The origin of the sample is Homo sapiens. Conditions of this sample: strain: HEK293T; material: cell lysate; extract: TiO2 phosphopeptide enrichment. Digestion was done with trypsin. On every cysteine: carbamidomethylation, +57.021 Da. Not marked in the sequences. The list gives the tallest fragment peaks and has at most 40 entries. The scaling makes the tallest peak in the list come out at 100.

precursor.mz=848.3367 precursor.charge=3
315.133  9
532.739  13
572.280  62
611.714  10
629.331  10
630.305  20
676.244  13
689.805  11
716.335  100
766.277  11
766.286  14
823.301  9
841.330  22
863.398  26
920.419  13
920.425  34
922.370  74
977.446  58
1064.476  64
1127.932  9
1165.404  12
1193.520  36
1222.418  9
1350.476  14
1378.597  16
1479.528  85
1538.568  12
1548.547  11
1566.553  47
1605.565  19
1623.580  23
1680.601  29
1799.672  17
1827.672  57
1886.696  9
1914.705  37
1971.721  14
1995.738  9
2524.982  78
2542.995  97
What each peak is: 572.28 = y(5) | 716.34 = y(7) +SG | 863.40 = y(8) +F | 920.43 = y(9) +G | 977.45 = y(10) +G | 1064.48 = y(11) +S | 532.74 = y(11)^2 | 1193.52 = y(12) +E | 1378.60 = y(14) +GQ | 689.81 = y(14)^2 | 766.29 = b(7) | 823.30 = b(8) +G | 922.37 = b(9) +V | 1165.40 = b(10) +Y(ph) | 1222.42 = b(11) +G | 611.71 = b(11)^2 | 1350.48 = b(12) +Q | 1479.53 = b(13) +E | 1566.55 = b(14) +S | 1623.58 = b(15) +G | 1680.60 = b(16) +G | 1827.67 = b(17) +F | 1914.71 = b(18) +S | 1971.72 = b(19) +G | 1127.93 = b(22)^2 +PGE | 1548.55 = b(14)-H2O | 1605.57 = b(15)-H2O | 1538.57 = a(14) | 1799.67 = a(17) | 1886.70 = a(18) | 2543.00 = p | 315.13 = internal GQE
Likeliest peptide: (pyro)-QDHPSSMGVY(ph)GQESGGFSGPGENR
Reliability: 99%
PTMs: cyclisation to pyroglutamate on the N-terminus and phosphorylation on Y10
Precursor error: +1.0 ppm
Backbone bonds with an ion: 14 of 23
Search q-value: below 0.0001
From protein: RNA-binding protein EWS (EWSR1, Q01844)
Location: 269-292
Stretches of unproven order: Q1-M7, P20-E22, N23-R24